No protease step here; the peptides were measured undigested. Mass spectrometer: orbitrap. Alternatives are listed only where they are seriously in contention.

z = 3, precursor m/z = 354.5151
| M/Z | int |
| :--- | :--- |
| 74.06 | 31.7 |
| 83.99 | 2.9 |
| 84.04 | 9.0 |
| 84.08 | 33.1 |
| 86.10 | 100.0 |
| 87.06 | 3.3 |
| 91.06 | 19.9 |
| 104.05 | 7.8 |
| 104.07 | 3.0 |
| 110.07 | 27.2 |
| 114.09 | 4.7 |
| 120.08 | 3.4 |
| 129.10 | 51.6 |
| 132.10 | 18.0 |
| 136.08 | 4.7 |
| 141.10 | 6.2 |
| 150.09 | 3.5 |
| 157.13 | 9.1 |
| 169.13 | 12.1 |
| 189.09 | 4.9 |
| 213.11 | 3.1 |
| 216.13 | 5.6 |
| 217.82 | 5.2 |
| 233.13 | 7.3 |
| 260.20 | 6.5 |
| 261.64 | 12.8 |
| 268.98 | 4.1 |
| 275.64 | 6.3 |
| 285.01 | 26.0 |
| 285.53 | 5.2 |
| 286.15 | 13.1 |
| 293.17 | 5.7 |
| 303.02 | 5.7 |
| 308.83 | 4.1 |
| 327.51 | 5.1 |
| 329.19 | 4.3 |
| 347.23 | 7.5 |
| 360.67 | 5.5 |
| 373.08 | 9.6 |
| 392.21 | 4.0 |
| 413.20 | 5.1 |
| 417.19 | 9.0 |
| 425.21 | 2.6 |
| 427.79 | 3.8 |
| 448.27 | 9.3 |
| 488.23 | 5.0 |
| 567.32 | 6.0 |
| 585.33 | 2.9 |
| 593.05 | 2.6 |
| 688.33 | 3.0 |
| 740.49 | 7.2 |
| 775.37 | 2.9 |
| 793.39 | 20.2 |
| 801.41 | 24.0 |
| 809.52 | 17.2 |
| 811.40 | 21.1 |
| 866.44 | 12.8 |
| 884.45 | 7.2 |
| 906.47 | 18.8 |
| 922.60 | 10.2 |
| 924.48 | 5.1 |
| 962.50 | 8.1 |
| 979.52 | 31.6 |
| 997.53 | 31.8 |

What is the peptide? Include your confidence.
M(+15.99)LSEHTSKL, 99%

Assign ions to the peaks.
86.10 imm L/I | 84.08 imm K-NH3 | 110.07 imm H | 801.41 y7 | 132.10 y1 | 866.44 b8-CH4SO | 448.27 y4 | 84.04 imm E-H2O | 104.05 imm M | 347.23 y3 | 233.13 a2 | 260.20 y2 | 567.32 y5-H2O | 293.17 y5++ | 413.20 b4-CH4SO | 114.09 y1-H2O | 392.21 y7-H2O++ | 585.33 y5

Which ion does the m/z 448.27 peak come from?
m/z 448.27 is assigned as y4, that is, the last 4 residues (TSKL), charge 1+.

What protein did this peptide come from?
Midasin (MDN1, Q9NU22), residues 583 to 591.